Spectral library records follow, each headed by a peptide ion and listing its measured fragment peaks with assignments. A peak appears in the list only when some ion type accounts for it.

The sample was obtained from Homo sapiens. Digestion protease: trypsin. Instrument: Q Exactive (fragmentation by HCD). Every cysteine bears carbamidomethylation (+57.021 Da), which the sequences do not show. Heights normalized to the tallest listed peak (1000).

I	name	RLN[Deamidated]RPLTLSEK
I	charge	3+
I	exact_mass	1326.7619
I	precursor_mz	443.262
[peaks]
(101.108,35) = imm. K, (102.055,213) = imm. E, (129.102,1000) = y1-18, (130.086,630) = y1-17,
(147.113,529) = y1, (258.145,82) = y2-18, (271.163,142) = b4^2, (385.218,163) = b3,
(426.755,169) = b7^2, (437.257,112) = p-18^3, (437.589,127) = p-17^3, (472.284,34) = y8^2,
(482.272,35) = int LN[Deamidated]RP, (483.296,214) = b8^2, (517.808,319) = b9-18^2, (526.814,486) = b9^2,
(582.331,94) = b10-18^2, (582.825,110) = b10-17^2, (591.334,707) = b10^2, (734.430,55) = b6-17,
(787.448,85) = y7, (835.479,53) = b7-17
Estimated confidence: 98%

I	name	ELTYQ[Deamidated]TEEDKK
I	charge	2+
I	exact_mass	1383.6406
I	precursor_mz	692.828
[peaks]
(102.055,74) = a1, (129.102,286) = y1-18, (130.086,61) = y1-17, (136.075,519) = imm. Y,
(147.113,140) = y1, (215.139,1000) = a2, (225.123,168) = b2-18, (231.097,46) = int Q[Deamidated]T,
(237.123,371) = int TY-28, (243.134,351) = b2, (244.127,52) = int DK, (257.197,48) = y2-18,
(265.118,187) = int TY, (275.207,375) = y2, (293.113,105) = int YQ[Deamidated], (326.170,372) = b3-18,
(342.129,35) = int Q[Deamidated]TE-18, (344.181,124) = b3, (360.139,41) = int Q[Deamidated]TE, (376.149,34) = int TYQ[Deamidated]-18,
(390.234,149) = y3, (394.160,96) = int TYQ[Deamidated], (475.166,66) = int TEED, (489.234,76) = b4-18,
(501.265,42) = y4-18, (519.276,143) = y4, (521.239,123) = y8^2, (562.757,71) = y9-18^2,
(571.763,270) = y9^2, (618.275,34) = b5-18, (628.304,46) = y10^2, (630.308,40) = y5-18,
(648.318,154) = y5, (683.820,226) = p-18^2, (731.355,66) = y6-18, (749.365,686) = y6,
(860.397,263) = y7-18, (878.408,800) = y7, (1023.462,60) = y8-18, (1041.470,666) = y8,
(1124.506,76) = y9-18, (1142.518,831) = y9
Estimated confidence: 99%

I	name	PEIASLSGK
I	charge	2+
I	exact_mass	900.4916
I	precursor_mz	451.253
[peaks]
(102.055,89) = imm. E, (129.102,438) = y1-18, (130.086,165) = y1-17, (147.113,186) = y1,
(159.076,38) = int AS, (173.128,67) = int SL-28, (183.113,39) = int SL-18, (185.128,55) = int IA,
(186.124,95) = y2-18, (199.107,942) = a2, (201.123,57) = int SL, (204.134,294) = y2,
(215.139,47) = int EI-28, (227.102,1000) = b2, (243.134,65) = int EI, (254.149,104) = int IAS-18,
(272.158,75) = int IAS, (273.155,54) = y3-18, (291.166,563) = y3, (340.186,172) = b3,
(359.192,44) = int ASLS, (401.203,38) = int EIAS, (404.250,149) = y4, (411.223,47) = b4,
(491.281,329) = y5, (562.319,581) = y6, (657.391,52) = y7-18, (675.402,887) = y7,
(786.434,156) = y8-18, (804.444,630) = y8
Estimated confidence: 99%